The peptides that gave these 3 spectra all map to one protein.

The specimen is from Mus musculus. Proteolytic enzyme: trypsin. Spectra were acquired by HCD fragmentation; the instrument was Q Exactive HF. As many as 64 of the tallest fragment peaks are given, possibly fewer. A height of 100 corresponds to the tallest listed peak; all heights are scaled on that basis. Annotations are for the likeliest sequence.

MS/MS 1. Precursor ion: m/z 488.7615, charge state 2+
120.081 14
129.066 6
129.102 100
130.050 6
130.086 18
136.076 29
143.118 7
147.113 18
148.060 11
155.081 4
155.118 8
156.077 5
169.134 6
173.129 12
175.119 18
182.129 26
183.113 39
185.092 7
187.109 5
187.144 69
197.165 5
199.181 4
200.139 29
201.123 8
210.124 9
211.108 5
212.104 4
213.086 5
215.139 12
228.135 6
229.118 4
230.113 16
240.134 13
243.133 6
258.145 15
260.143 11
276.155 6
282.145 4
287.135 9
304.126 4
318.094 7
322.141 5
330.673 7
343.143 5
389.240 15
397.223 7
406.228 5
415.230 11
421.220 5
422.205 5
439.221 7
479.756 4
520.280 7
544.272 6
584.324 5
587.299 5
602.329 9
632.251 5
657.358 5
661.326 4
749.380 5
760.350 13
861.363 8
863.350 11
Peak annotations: 148.06 is y1 +E; 389.24 is y3 +KL; 520.28 is y4 +M; 749.38 is y7 +AGT; 228.14 is b2 +QV; 415.23 is b8^2; 130.05 is y1-H2O; 243.13 is y2-H2O; 661.33 is y6-NH3; 330.67 is y6-H2O^2; 210.12 is b2-H2O; 211.11 is b2-NH3; 282.15 is b3-NH3; 406.23 is b8-H2O^2; 200.14 is a2; 479.76 is p-H2O^2
Interpretation: QVAGTMKLE - 0.95

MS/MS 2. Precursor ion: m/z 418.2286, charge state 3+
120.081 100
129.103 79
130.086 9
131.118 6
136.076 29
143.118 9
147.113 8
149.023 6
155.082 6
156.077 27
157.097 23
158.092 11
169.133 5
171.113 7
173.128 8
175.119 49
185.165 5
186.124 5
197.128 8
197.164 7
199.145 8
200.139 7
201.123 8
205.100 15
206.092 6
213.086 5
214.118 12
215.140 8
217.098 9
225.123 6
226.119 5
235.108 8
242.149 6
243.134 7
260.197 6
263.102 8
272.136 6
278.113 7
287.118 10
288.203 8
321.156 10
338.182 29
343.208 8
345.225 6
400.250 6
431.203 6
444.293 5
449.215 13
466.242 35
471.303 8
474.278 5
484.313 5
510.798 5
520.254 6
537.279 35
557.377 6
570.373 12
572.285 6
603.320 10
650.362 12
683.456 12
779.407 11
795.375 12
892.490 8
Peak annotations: 175.12 is y1 +R; 338.18 is y2 +Y; 466.24 is y3 +Q; 537.28 is y4 +A; 650.36 is y5 +L; 779.41 is y6 +E; 892.49 is y7 +L; 510.80 is y8^2 +K; 474.28 is b4; 603.32 is b5 +E; 158.09 is y1-NH3; 321.16 is y2-NH3; 449.22 is y3-NH3; 520.25 is y4-NH3; 205.10 is a2; 484.31 is KLEL internal; 136.08 is immonium Y
Interpretation: TMKLELAQYR - 0.99

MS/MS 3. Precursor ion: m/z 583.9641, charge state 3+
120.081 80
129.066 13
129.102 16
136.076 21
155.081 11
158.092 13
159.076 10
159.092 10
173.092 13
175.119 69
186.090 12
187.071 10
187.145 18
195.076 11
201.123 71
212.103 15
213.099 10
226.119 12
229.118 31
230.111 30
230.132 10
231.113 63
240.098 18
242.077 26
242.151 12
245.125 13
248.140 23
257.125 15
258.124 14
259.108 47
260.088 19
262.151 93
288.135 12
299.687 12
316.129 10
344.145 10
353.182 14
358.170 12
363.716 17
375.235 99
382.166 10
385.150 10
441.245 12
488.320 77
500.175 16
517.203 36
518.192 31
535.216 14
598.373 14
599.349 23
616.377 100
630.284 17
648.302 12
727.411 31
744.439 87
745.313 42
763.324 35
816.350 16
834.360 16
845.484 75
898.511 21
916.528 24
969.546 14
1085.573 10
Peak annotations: 175.12 is y1 +R; 262.15 is y2 +S; 375.24 is y3 +L; 488.32 is y4 +L; 616.38 is y5 +Q; 744.44 is y6 +Q; 845.48 is y7 +T; 916.53 is y8 +A; 535.22 is b5; 648.30 is b6 +L; 763.32 is b7 +D; 834.36 is b8 +A; 158.09 is y1-NH3; 245.13 is y2-NH3; 598.37 is y5-H2O; 599.35 is y5-NH3; 299.69 is y5-H2O^2; 727.41 is y6-NH3; 363.72 is y6-H2O^2; 898.51 is y8-H2O; 969.55 is y9-H2O; 258.12 is b2-H2O; 259.11 is b2-NH3; 316.13 is b3-NH3; 517.20 is b5-H2O; 518.19 is b5-NH3; 630.28 is b6-H2O; 745.31 is b7-H2O; 816.35 is b8-H2O; 248.14 is a2; 155.08 is AT-H2O internal; 159.08 is DA-CO internal; 173.09 is AT internal; 187.07 is DA internal; 201.12 is LS internal; 229.12 is DL internal; 242.08 is GSD-H2O internal; 242.15 is QL internal; 257.13 is QQ internal; 260.09 is GSD internal; 344.15 is DLD internal; 358.17 is TQQ internal; 120.08 is immonium F
Interpretation: QFGSDLDAATQQLLSR - 0.99

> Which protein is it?
ATP synthase F(1) complex subunit alpha, mitochondrial (Atp5f1a, Q03265).

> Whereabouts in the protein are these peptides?
QVAGTMKLE (428-436), TMKLELAQYR (432-441), QFGSDLDAATQQLLSR (448-463).

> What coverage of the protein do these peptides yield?
Coverage by residue: 30 of 553 (5%).